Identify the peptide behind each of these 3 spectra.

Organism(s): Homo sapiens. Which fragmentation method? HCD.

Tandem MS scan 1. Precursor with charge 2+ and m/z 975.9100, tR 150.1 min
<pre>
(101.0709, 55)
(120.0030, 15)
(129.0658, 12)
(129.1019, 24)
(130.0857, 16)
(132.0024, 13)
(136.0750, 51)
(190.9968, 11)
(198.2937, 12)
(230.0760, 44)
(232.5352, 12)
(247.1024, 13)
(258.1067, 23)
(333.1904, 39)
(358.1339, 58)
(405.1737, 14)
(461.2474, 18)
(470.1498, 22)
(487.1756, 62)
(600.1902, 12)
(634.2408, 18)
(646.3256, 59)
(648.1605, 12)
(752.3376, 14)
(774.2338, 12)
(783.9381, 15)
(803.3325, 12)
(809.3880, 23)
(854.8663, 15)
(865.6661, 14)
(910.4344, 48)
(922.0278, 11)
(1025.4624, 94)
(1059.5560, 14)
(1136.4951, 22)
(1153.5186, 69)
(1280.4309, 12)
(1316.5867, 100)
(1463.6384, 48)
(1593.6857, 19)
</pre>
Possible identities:
1) DNQEFYQDTYGQQWK via the M+1 peak [fairly high, 90%]
Chemical formula: C87H116N22O30 | Calculated mass: 1948.8228 Da | From protein: Heterogeneous nuclear ribonucleoprotein R (HNRNPR, O43390) | Measured neutral mass: 1949.805 Da (M+1 peak)
Labelled peaks:
1316.5867: y10
1025.4624: y8
1153.5186: y9
487.1756: b4
646.3256: y5
358.1339: b3
101.0709: Imm-Q
136.0750: Imm-Y
910.4344: y7
1463.6384: y11
230.0760: b2
333.1904: y2
129.1019: y1-H2O
258.1067: int(QE)
809.3880: y6
470.1498: b4-NH3
1136.4951: y9-NH3
634.2408: b5
461.2474: y3
130.0857: y1-NH3
405.1737: int(QEF)

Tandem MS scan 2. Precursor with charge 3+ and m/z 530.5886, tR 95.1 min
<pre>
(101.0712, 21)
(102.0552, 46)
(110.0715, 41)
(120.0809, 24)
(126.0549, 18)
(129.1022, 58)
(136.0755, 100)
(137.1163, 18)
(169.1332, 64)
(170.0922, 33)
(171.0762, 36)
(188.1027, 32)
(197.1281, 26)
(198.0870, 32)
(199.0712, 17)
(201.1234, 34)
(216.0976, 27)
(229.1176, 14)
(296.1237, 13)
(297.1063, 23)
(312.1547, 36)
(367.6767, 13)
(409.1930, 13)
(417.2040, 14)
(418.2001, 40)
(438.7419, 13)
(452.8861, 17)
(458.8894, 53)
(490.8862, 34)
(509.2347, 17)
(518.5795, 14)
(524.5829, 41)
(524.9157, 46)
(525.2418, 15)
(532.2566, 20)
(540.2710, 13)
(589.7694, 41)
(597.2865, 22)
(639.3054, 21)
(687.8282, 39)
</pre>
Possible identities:
1) QSPVDIDTHTAKYD [high, 99%]
Chemical formula: C68H104N18O26 | Calculated mass: 1588.7369 Da | From protein: Carbonic anhydrase 2 (CA2, P00918) | Measured neutral mass: 1588.744 Da
Labelled peaks:
136.0755: Imm-Y
169.1332: int(PV-CO)
458.8894: y12+++
524.9157: prec-NH3+++
524.5829: prec-H2O+++
589.7694: y10++
110.0715: Imm-H
418.2001: y7++
687.8282: y12++
312.1547: int(PVD)
201.1234: int(DI-CO)
198.0870: b2-H2O
188.1027: a2
216.0976: b2
197.1281: int(PV)
297.1063: y2
597.2865: y5
639.3054: y11++
101.0712: a1
532.2566: y9++
509.2347: b5-H2O
199.0712: b2-NH3
229.1176: int(DI)
409.1930: y7-H2O++
367.6767: y6++
296.1237: b3-NH3

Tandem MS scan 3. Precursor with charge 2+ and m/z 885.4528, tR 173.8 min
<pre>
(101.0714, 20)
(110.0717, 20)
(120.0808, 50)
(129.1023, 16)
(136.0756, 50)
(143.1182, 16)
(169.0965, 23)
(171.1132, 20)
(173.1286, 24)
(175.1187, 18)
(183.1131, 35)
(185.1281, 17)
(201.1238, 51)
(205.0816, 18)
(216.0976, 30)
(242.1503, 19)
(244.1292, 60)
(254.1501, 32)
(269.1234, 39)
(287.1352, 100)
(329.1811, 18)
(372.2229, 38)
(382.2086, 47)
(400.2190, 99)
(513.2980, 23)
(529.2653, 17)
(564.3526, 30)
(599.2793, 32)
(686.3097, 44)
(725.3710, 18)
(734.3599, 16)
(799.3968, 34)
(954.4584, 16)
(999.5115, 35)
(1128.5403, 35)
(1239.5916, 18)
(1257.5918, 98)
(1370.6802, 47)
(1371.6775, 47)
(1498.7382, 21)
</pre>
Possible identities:
1) ISAGAIEESILSHGTVAD [high, 99%]
Chemical formula: C75H124N20O29 | Calculated mass: 1768.8843 Da | From protein: Acyl-CoA synthetase short-chain family member 3, mitochondrial (ACSS3, Q9H6R3) | Measured neutral mass: 1768.891 Da
Labelled peaks:
287.1352: int(SAGA)
400.2190: b5
1257.5918: y12
201.1238: b2
382.2086: b5-H2O
1371.6775: y13 isotope
1370.6802: y13
686.3097: y7
372.2229: a5
999.5115: y10
183.1131: b2-H2O
1128.5403: y11
799.3968: y8
599.2793: y6
254.1501: b3-H2O
216.0976: int(SAG)
173.1286: a2
513.2980: b6
1498.7382: y15
110.0717: Imm-H
171.1132: int(VA)
242.1503: int(GAI)
1239.5916: y12-H2O
329.1811: b4
205.0816: y2
185.1281: int(AI)
143.1182: int(VA-CO)